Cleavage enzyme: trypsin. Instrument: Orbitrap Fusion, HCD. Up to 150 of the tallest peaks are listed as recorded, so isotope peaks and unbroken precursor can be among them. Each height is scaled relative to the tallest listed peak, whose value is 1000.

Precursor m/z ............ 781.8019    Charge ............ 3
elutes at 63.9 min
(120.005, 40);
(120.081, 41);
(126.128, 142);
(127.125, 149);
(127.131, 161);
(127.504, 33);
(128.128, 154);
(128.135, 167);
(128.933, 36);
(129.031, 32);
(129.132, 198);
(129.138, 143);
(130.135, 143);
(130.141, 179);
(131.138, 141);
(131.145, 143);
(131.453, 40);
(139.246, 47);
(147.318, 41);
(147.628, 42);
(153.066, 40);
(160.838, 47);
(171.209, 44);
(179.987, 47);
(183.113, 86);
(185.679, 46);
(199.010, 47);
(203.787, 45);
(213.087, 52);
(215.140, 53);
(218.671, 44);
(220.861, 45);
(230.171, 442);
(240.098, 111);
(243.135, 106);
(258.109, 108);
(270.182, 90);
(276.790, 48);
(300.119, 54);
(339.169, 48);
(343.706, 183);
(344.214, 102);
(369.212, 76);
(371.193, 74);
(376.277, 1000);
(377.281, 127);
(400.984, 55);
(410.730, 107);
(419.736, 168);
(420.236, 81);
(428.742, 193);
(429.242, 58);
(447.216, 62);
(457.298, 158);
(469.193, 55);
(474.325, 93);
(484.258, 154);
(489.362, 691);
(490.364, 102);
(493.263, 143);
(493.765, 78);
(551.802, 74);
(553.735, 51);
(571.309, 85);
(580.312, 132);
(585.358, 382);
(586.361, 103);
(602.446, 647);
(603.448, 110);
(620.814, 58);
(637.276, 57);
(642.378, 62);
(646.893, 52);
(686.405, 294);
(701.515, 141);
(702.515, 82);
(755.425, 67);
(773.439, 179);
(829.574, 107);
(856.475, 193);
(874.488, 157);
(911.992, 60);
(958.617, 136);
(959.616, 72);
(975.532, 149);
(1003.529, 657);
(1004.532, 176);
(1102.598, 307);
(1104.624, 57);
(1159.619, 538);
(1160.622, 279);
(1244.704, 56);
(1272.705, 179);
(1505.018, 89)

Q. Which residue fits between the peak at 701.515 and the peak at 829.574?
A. Here the gap is 128.059, a match for glutamine (Q) with its residue mass of 128.059.

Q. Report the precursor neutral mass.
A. Multiplying (m/z − 1.00728) by 3 gives a neutral mass of 2342.384 Da.

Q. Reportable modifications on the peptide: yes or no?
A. Yes. To report: a TMT 6/10/11-plex tag on the N-terminus and a TMT 6/10/11-plex tag on K17.

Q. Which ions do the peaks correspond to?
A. 376.277 y1 +K(+229.16), 489.362 y2 +L, 602.446 y3 +L, 701.515 y4 +V, 829.574 y5 +Q, 958.617 y6 +E, 344.214 b1 +(+229.16)-N, 457.298 b2 +L, 585.358 b3 +Q, 686.405 b4 +T, 773.439 b5 +S, 874.488 b6 +T, 1003.529 b7 +E, 1102.598 b8 +V, 1159.619 b9 +G, 1272.705 b10 +L, 755.425 b5-H2O, 856.475 b6-H2O, 975.532 a7, 1244.704 a10, 215.140 internal-IE-CO, 240.098 internal-EQ-H2O, 243.135 internal-IE, 258.109 internal-EQ, 270.182 internal-VGL, 371.193 internal-IEQ, 230.171 whole tag, 126.128 tag reporter, 127.125 tag reporter, 127.131 tag reporter, 128.128 tag reporter, 128.135 tag reporter, 129.132 tag reporter, 129.138 tag reporter, 130.135 tag reporter, 130.141 tag reporter, 131.138 tag reporter, 131.145 tag reporter, 377.281 y1 iso1, 490.364 y2 iso1, 586.361 b3 iso1, 603.448 y3 iso1, 702.515 y4 iso1, 959.616 y6 iso1, 1004.532 b7 iso1, 1160.622 b9 iso1

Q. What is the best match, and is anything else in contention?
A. (+229.16)-NLQTSTEVGLIEQVLLK(+229.16) (prob. 99%)

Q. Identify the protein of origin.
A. Neurobeachin (Nbea, A0A8I6AP41), residues 142 to 158.

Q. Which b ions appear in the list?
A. b1, b2, b3, b4, b5, b6, b7, b8, b9 and b10.

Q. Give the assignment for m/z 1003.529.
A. m/z 1003.529 is identified as b7, representing the first 7 residues (NLQTSTE), charge 1+.

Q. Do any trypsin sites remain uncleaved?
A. It has none.